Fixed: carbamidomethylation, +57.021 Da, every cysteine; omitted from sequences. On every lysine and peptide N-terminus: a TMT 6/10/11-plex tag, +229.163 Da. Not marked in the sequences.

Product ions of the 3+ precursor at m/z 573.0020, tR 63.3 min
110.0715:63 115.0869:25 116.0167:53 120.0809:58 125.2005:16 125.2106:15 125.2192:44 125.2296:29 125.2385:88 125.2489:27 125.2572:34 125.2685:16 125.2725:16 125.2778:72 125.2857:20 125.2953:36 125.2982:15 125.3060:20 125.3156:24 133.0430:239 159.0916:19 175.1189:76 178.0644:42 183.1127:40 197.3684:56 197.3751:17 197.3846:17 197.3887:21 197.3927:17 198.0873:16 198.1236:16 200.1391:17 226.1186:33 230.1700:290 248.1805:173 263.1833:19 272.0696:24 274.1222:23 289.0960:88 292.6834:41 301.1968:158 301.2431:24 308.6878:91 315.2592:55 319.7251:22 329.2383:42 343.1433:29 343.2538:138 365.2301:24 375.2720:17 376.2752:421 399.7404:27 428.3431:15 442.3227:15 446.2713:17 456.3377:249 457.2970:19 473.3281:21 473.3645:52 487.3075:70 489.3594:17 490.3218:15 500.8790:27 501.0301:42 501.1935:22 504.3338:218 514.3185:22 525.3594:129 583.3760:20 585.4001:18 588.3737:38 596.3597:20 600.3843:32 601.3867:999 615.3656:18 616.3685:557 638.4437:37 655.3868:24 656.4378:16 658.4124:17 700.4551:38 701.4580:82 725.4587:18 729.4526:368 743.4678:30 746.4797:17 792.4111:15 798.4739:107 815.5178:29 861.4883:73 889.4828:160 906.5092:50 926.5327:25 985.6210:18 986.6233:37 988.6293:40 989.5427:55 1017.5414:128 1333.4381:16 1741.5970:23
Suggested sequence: IICLCQVPQK 99%
Formula: C70[13C]8H135N17[15N]2O19S2; Monoisotopic mass: 1715.9832 Da; Precursor error: +0.6 ppm; Explained intensity: 65%; Bond coverage: 9 of 9; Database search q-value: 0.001; Organism: Gadus morhua; Observed mass: 1715.984 Da; Residues whose order the peaks leave open: none
Marked peaks: 376.28: y_1, 504.33: y_2, 601.39: y_3, 301.20: y_3++, 700.46: y_4, 343.25: b_1, 456.34: b_2, 616.37: b_3, 729.45: b_4, 889.48: b_5, 1017.54: b_6, 487.31: y_2-NH3, 583.38: y_3-H2O, 292.68: y_3-NH3++, 315.26: a_1, 428.34: a_2, 588.37: a_3, 701.46: a_4, 861.49: a_5, 989.54: a_6, 198.12: int PQ-CO, 226.12: int PQ, 274.12: int IC, 289.10: int CQ, 133.04: C(cam) immonium, 230.17: whole tag

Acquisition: Origin (species): Gadus morhua. Sample conditions: material: liver. Digestion protease: trypsin. The fragmentation method was HCD, and the measurements were made on Q Exactive.